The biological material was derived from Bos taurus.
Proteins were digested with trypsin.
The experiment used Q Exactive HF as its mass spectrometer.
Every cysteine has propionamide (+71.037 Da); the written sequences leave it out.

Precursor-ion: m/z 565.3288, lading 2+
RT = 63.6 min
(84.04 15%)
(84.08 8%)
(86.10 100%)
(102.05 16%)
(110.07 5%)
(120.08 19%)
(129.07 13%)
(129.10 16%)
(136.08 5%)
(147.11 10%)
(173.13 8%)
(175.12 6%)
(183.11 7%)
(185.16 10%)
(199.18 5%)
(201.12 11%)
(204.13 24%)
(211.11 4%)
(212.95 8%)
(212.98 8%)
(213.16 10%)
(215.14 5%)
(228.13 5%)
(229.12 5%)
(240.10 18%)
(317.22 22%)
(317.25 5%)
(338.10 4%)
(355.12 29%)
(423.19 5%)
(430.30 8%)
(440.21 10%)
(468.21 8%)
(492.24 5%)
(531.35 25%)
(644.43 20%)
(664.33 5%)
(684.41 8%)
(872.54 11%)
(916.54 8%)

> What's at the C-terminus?
K, that is, lysine.

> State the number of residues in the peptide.
It has 10 residues.

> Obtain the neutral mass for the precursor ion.
1128.643 Da, calculated as (m/z − 1.00728) × 2.

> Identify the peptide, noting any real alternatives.
EQDLITIIGK
Match probability: 99%
Lower-ranked matches: none found

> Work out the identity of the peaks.
* 84.04 = imm E-H2O
* 84.08 = imm K-NH3
* 86.10 = imm L/I
* 102.05 = a1
* 129.10 = y1-H2O
* 147.11 = y1
* 201.12 = DL-CO internal
* 204.13 = y2
* 215.14 = IT internal
* 229.12 = DL internal
* 240.10 = b2-H2O
* 317.22 = y3
* 355.12 = b3-H2O
* 430.30 = y4
* 468.21 = b4-H2O
* 531.35 = y5
* 644.43 = y6
* 872.54 = y8